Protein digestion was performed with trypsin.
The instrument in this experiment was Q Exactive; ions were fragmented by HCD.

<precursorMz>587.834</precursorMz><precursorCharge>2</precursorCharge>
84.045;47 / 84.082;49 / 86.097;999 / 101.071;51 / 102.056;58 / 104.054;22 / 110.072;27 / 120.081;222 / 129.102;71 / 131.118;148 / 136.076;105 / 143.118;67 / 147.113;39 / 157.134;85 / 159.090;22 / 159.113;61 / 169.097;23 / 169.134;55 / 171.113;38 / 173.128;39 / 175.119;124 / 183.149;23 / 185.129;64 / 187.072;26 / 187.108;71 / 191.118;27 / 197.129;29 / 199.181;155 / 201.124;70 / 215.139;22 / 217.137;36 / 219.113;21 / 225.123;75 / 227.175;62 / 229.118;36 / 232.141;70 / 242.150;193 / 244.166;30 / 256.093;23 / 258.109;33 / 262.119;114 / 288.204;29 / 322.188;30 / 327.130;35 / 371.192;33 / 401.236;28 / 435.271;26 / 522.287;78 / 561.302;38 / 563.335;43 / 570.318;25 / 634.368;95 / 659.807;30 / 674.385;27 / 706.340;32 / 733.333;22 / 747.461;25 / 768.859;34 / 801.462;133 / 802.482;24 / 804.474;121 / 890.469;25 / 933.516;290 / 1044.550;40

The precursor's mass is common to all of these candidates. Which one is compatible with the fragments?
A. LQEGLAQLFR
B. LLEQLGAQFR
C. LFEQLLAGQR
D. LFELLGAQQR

Final answer: A, LQEGLAQLFR.

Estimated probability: 0.99
Explained peaks: immonium E-H2O at 84.045, immonium L/I at 86.097, immonium Q at 101.071, immonium E at 102.056, immonium F at 120.081, GL-CO internal at 143.118, LA-CO internal at 157.134, GL internal at 171.113, y(1) at 175.119, LA internal at 185.129, EG internal at 187.072, b(2)-NH3 at 225.123, b(2) at 242.150, QE internal at 258.109, y(2) at 322.188, b(3) at 371.192, y(3) at 435.271, y(9)-H2O²⁺ at 522.287, y(4) at 563.335, y(5) at 634.368, y(7) at 804.474, y(8) at 933.516, y(9)-NH3 at 1044.550